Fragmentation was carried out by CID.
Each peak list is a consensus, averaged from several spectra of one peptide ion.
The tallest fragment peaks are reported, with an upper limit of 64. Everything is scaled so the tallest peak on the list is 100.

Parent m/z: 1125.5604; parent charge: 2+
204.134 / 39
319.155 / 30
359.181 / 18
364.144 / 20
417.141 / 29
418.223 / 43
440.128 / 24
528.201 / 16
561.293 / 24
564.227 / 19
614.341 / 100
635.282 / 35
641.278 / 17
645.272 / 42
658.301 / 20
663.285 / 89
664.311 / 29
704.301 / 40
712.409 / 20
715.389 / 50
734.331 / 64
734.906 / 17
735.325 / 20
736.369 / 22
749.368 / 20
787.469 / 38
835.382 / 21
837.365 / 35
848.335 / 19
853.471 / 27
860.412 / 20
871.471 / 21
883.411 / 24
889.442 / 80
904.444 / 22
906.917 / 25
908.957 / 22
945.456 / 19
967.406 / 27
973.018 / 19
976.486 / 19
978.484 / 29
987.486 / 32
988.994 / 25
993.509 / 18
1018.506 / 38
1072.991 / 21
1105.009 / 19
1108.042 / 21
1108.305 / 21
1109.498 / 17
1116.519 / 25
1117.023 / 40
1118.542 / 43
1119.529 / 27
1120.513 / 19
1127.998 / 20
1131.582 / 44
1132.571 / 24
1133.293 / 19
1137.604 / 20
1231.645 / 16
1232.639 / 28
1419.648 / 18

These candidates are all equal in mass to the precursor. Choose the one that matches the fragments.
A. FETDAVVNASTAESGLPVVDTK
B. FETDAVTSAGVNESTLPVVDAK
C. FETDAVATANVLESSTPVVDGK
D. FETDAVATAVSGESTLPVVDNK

Final answer: C, FETDAVATANVLESSTPVVDGK. Matched b and y ions per candidate: 3 for A, 3 for B, 15 for C and 5 for D.

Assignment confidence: very strong
Assigned peaks:
y2	204.13
y3	319.16
y4	418.22
b5	564.23
y6	614.34
b6-H2O	645.27
b6	663.29
y13-NH3^2+	664.31
y7	715.39
b7	734.33
b7 M+1	735.33
b8	835.38
y9-H2O	871.47
y9	889.44
y20-H2O^2+	978.48
y20^2+	987.49
y10	1018.51
parent-H2O^2+	1116.52
parent-NH3^2+	1117.02
b11	1119.53
y11	1131.58
y11 M+1	1132.57
b12	1232.64